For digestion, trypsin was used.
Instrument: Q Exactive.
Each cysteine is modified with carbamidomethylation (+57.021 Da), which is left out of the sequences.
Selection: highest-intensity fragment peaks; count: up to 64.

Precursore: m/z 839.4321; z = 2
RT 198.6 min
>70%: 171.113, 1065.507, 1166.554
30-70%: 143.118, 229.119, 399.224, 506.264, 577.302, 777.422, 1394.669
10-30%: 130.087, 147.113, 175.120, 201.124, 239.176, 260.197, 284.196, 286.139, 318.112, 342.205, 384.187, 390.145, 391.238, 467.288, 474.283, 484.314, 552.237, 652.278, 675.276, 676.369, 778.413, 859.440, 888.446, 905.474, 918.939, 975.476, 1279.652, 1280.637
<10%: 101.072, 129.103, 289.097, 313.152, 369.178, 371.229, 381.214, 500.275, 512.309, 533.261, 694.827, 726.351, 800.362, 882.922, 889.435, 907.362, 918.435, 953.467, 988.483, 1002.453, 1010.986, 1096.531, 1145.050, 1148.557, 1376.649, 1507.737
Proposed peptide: GLLDLTCQTVADMIK, 99%
Modifications: only the fixed ones
Elemental formula: C71H124N18O24S2
Intensity explained: 77%
Backbone bonds with an ion: 13 of 14
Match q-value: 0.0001
Observed mass: 1676.850 Da
Assigned peaks: 147.11 -> y1; 260.20 -> y2; 391.24 -> y3; 506.26 -> y4; 577.30 -> y5; 676.37 -> y6; 777.42 -> y7; 905.47 -> y8; 1065.51 -> y9; 533.26 -> y9++; 1166.55 -> y10; 1279.65 -> y11; 1394.67 -> y12; 1507.74 -> y13; 171.11 -> b2; 284.20 -> b3; 399.22 -> b4; 512.31 -> b5; 129.10 -> y1-H2O; 130.09 -> y1-NH3; 888.45 -> y8-NH3; 1148.56 -> y10-H2O; 1376.65 -> y12-H2O; 381.21 -> b4-H2O; 143.12 -> a2; 371.23 -> a4; 484.31 -> a5; 201.12 -> internal TV; 229.12 -> internal LD; 286.14 -> internal VAD; 289.10 -> internal CQ; 318.11 -> internal ADM; 342.21 -> internal LLD; 390.15 -> internal TCQ; 101.07 -> imm(Q)